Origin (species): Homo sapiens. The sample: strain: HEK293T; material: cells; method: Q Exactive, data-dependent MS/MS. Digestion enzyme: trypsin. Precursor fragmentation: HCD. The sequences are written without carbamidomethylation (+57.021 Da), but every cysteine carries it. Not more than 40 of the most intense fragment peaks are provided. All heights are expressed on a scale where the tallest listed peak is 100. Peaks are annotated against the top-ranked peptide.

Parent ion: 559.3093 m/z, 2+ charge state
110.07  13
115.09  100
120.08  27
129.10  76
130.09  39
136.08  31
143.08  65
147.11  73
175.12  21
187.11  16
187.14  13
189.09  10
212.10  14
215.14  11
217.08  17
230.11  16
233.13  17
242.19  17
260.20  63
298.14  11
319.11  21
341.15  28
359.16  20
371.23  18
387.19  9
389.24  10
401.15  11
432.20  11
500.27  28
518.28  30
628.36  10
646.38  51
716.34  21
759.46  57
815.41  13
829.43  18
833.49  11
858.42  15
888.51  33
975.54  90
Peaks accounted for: 147.11 is y1 +K, 260.20 is y2 +L, 389.24 is y3 +E, 518.28 is y4 +E, 646.38 is y5 +K, 759.46 is y6 +L, 888.51 is y7 +E, 975.54 is y8 +S, 143.08 is b1 +[Carbamyl]-V, 230.11 is b2 +S, 359.16 is b3 +E, 858.42 is b7, 129.10 is y1-H2O, 130.09 is y1-NH3, 242.19 is y2-H2O, 371.23 is y3-H2O, 500.27 is y4-H2O, 628.36 is y5-H2O, 212.10 is b2-H2O, 341.15 is b3-H2O, 115.09 is a1, 189.09 is internal SE-CO, 217.08 is internal SE, 387.19 is internal KEE
ID: [Carbamyl]-VSELKEELK
Conf.: 99%
Elemental formula: C48H84N12O18; Monoisotopic mass: 1116.6027 Da; Share of listed intensity explained: 77%; Bond coverage: 8 of 8; Precursor neutral mass: 1116.604 Da; Residues whose order the peaks leave open: none